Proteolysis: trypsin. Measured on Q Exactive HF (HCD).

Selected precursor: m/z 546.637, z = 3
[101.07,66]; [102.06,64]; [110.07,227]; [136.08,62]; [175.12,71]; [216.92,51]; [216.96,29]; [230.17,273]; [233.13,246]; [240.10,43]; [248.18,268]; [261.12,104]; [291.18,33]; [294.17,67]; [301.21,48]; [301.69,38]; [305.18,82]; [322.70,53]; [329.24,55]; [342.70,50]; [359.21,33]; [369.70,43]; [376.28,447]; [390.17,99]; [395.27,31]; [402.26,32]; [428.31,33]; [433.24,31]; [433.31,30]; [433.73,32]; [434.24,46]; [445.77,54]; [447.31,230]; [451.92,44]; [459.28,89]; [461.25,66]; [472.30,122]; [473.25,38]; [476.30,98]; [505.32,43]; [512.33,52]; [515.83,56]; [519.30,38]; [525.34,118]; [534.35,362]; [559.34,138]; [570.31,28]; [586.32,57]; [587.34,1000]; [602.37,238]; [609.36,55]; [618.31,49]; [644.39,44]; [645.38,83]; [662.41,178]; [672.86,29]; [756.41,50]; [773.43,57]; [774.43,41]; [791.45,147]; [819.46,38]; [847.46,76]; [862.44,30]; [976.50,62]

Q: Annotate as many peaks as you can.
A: immonium Q at 101.07; immonium E at 102.06; immonium Y at 136.08; cleaved tag at 230.17; int(PY-CO) at 233.13; int(PY) at 261.12; b1 at 301.21; y4-H2O++ at 322.70; y1 at 376.28; int(PYE) at 390.17; b2 at 402.26; y2 at 447.31; b3 at 459.28; y3 at 534.35; a4 at 559.34; b4-NH3 at 570.31; b4 at 587.34; y4-H2O at 644.39; y4-NH3 at 645.38; y4 at 662.41; y5-H2O at 773.43; y5-NH3 at 774.43; y5 at 791.45; b6 at 847.46; b7 at 976.50

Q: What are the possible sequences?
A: {"(tmt)-ATGQPYEQSAK(tmt)": "99%"}

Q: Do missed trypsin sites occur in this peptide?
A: There are none.

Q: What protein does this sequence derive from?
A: Cyclin-G-associated kinase (Gak, P97874), residues 1273 to 1283.